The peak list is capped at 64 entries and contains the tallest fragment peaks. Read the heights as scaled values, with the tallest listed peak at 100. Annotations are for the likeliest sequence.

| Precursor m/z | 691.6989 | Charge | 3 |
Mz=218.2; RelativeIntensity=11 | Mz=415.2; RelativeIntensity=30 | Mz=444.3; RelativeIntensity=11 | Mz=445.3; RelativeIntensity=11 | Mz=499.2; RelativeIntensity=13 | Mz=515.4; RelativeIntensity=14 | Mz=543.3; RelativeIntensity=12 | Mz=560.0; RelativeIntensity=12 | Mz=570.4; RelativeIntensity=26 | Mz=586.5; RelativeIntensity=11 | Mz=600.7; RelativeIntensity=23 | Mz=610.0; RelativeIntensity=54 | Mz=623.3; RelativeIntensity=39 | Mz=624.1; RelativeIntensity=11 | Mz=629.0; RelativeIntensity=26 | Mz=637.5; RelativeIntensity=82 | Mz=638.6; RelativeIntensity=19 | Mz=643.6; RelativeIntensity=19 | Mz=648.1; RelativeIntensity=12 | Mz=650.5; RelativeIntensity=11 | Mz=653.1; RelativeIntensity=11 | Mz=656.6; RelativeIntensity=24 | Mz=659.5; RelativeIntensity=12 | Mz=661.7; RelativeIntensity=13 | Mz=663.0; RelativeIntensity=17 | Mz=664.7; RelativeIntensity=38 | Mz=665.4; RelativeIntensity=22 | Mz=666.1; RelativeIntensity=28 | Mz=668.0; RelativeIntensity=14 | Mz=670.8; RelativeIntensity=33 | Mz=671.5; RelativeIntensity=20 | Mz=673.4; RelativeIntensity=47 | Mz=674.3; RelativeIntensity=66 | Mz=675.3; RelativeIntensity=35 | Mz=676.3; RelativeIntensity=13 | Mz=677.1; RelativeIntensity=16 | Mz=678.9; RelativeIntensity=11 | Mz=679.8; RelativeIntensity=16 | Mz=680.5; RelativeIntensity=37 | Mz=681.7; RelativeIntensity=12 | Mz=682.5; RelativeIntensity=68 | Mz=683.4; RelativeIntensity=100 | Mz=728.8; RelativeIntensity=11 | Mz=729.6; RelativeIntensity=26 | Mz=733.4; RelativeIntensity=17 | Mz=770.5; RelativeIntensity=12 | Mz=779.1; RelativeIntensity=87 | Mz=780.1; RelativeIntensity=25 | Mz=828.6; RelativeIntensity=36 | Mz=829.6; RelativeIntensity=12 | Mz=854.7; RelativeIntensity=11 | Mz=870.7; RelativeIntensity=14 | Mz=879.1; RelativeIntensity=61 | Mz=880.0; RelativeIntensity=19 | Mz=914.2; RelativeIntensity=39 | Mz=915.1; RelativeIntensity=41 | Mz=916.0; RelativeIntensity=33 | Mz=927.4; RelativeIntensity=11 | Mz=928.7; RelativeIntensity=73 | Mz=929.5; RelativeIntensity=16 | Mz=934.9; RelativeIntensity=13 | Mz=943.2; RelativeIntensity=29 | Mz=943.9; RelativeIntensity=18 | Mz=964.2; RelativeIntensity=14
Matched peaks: y2 = 218.2 | b5-H2O = 499.2 | b9²⁺ = 515.4 | y11²⁺ = 600.7 | y12²⁺ = 664.7 | b12²⁺ = 670.8 | y13²⁺ = 729.6 | y7 = 733.4 | y14²⁺ = 779.1 | y15²⁺ = 828.6 | y16²⁺ = 879.1 | b17²⁺ = 928.7 | y17²⁺ = 943.2 | b18²⁺ = 964.2
ID: STQTVVEKRPVDEVTGEAK
Match probability: 0.99
Calculated mass: 2072.0750 Da
Precursor mass error: -0.0 ppm
Matched intensity: 28%
Bonds covered: 11 of 18
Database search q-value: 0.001

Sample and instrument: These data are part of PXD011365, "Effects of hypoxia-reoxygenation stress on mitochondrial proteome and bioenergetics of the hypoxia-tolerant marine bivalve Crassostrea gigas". Sample: Magallana gigas. Conditions of this sample: material: gill mitochondria; extract: phosphoprotein-enriched mitochondrial proteins. The digest was prepared with trypsin. Fragment tolerance: 0.5 m/z.